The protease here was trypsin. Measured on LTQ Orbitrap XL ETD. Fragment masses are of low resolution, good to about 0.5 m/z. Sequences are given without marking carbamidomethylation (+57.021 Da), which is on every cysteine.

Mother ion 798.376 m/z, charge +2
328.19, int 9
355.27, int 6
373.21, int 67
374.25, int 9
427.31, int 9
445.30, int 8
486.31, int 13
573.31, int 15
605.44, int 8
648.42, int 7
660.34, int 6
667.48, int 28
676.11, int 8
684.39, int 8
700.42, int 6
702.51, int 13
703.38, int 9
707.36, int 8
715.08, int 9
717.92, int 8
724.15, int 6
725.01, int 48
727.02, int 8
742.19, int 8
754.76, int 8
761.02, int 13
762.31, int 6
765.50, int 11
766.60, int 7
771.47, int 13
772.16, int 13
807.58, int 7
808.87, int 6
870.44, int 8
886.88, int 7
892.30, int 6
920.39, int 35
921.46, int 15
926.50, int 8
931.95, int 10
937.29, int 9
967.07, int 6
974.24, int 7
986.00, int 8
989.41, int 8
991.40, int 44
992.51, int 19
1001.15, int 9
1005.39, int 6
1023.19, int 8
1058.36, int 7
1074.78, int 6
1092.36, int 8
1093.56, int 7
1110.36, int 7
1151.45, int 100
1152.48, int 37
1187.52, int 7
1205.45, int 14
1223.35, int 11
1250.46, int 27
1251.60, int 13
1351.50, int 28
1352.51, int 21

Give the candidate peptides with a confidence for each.
FPTVCAMSESLPEK
ID confidence: 0.99

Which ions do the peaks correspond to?
ion	m/z
y3	373.21
y4	486.31
y5	573.31
y6	702.51
y8	920.39
y9	991.40
y10	1151.45
y11	1250.46
y12	1351.50
y13²⁺	725.01
b4	445.30
b5	605.44
b9	1023.19
b10	1110.36
b11	1223.35
y3-H2O	355.27
y6-H2O	684.39
y12-H2O²⁺	667.48
b3-H2O	328.19
b4-H2O	427.31
b9-H2O	1005.39
b10-H2O	1092.36
b11-H2O	1205.45
a6	648.42
y3+i	374.25
y8+i	921.46
y9+i	992.51
b10-H2O+i	1093.56
y10+i	1152.48
y11+i	1251.60
y12+i	1352.51

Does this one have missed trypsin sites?
Zero missed sites.

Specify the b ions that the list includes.
b4, b5, b9, b10 and b11.

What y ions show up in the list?
y3, y4, y5, y6, y8, y9, y10, y11, y12 and y13.

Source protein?
Ribosomal protein (ECC02_006327, A0A7J6Y3D2), residues 196 to 209; it is shared, with other genes numbering 3.